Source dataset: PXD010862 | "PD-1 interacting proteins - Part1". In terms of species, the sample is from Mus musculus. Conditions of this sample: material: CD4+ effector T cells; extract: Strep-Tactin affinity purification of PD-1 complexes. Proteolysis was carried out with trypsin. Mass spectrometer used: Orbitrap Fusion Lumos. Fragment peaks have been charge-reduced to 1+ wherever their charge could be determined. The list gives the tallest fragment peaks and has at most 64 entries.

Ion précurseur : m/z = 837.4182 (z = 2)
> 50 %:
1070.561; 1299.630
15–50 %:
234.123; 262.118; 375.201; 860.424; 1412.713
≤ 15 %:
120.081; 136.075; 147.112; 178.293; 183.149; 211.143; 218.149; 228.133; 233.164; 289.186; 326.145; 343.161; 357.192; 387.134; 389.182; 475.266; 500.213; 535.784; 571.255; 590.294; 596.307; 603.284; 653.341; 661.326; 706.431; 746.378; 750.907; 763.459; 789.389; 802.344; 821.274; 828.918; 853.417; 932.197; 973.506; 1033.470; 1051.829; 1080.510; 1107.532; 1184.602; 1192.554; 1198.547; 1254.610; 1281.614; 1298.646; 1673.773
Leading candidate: KMETNYQRFTIDK
ID confidence: 95%
Runners-up: n/a
Precursor error: -1.5 ppm; Bonds covered: 7 of 12; Source protein: Elongator complex protein 1 (Elp1, Q7TT37); Protein positions: 927-939; Protein's organism: Mus musculus; Neutral mass: 1672.822 Da; Residues whose order the peaks leave open: K1-E3, Y6-F9
Peaks accounted for:
m/z 147.112: y1
m/z 1070.561: y8
m/z 535.784: y8²⁺
m/z 1184.602: y9
m/z 389.182: b3
m/z 1198.547: b9
m/z 1299.630: b10
m/z 1412.713: b11
m/z 1033.470: b8-H2O
m/z 1281.614: b10-H2O
m/z 828.918: p-NH3²⁺
m/z 120.081: immonium F
m/z 136.075: immonium Y